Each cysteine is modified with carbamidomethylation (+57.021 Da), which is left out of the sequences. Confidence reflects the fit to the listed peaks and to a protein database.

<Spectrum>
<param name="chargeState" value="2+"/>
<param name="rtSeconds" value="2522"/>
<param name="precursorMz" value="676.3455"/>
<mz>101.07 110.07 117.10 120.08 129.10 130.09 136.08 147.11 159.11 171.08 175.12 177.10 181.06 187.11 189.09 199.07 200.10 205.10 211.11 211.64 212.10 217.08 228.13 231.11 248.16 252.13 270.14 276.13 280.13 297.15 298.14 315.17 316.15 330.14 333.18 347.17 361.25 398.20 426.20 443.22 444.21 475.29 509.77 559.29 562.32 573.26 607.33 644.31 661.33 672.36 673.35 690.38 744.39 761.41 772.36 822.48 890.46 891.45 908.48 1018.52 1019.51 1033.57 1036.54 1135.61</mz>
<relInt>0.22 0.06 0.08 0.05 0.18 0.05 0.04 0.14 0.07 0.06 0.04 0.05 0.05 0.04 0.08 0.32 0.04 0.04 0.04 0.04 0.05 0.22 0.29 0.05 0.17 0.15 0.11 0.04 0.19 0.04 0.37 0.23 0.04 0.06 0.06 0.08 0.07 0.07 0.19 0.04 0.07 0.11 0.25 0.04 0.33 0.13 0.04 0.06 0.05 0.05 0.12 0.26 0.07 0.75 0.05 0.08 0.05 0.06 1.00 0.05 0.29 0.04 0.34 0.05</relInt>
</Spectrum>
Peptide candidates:
* ESVQFAQSNLTK, probability 0.99
Modifications: none | Molecular formula: C58H94N16O21 | Protein: Potassium voltage-gated channel subfamily KQT member 5 (Kcnq5, Q9JK45) | Protein positions: 790-801 | Precursor neutral mass: 1350.676 Da | Order taken from the database: E1-S2
Peak identities:
- 908.48: y8+
- 761.41: y7+
- 298.14: b3-H2O+
- 1036.54: y9+
- 562.32: y5+
- 199.07: b2-H2O+
- 228.13: internal VQ
- 1019.51: y9-NH3+
- 690.38: y6+
- 509.77: y9-H2O++
- 315.17: internal SVQ
- 101.07: imm Q
- 217.08: b2+
- 426.20: b4-H2O+
- 129.10: y1-H2O+
- 248.16: y2+
- 147.11: y1+
- 573.26: b5-H2O+
- 673.35: y6-NH3+
- 475.29: y4+
- 189.09: a2+
- 347.17: internal QFA
- 444.21: b4+
- 361.25: y3+
- 159.11: internal SV-CO
- 744.39: y7-NH3+
- 330.14: internal QSN
- 644.31: b6-H2O+
- 891.45: y8-NH3+
- 130.09: y1-NH3+
- 1018.52: y9-H2O+
- 1135.61: y10+
- 120.08: imm F
- 672.36: y6-H2O+
- 772.36: b7-H2O+
- 890.46: y8-H2O+
- 187.11: internal SV
- 276.13: internal QF
- 200.10: internal AQ
- 297.15: internal SVQ-H2O
- 443.22: internal QSNL
- 316.15: b3+

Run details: The study's record names Mus musculus and Rattus norvegicus. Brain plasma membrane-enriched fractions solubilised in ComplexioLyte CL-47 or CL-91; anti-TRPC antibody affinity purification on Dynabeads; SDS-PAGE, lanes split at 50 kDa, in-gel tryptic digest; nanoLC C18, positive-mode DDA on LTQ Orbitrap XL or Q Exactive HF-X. The sample: material: brain plasma membrane-enriched fraction; genotype: TRPC1 knockout; treatment: affinity purification with anti-TRPC1 antibodies (1A+1B); extract: solubilised in ComplexioLyte CL-91. Enzyme: trypsin.